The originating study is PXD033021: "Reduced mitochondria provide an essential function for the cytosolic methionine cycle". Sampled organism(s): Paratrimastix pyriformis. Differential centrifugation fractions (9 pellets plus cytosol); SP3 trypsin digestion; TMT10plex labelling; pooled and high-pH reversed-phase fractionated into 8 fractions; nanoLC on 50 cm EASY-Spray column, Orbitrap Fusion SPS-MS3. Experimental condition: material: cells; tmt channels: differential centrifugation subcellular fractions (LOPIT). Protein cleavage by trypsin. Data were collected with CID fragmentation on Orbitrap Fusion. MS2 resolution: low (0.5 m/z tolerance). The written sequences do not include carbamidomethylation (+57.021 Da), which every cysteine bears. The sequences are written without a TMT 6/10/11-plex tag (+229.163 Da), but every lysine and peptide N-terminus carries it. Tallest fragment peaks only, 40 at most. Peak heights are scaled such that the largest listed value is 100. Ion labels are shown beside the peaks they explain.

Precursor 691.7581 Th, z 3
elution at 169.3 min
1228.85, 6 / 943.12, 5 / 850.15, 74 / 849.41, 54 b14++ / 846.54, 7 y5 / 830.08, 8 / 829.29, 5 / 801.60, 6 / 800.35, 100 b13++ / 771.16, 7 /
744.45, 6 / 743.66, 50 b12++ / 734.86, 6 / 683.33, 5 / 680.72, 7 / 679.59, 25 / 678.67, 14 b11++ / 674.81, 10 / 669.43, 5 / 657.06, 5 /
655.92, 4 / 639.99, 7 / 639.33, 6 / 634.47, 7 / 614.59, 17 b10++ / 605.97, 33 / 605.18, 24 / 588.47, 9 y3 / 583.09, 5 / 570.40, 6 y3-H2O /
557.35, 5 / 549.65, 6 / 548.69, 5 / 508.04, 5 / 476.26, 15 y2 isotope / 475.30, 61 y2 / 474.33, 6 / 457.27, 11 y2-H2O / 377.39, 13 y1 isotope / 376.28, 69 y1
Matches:
* ALVQTSIATLEELVK: 0.90
Calculated mass: 2072.2499 Da
Precursor error: +1.3 ppm
Intensity explained: 59%
Bond coverage: 5 of 14
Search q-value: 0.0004
Source protein: Cullin-associated NEDD8-dissociated protein 1 (PAPYR_1660, A0ABQ8UUC3)
Position in protein: 738-752
Protein's organism: Paratrimastix pyriformis
Order not shown by the fragments: A1-L10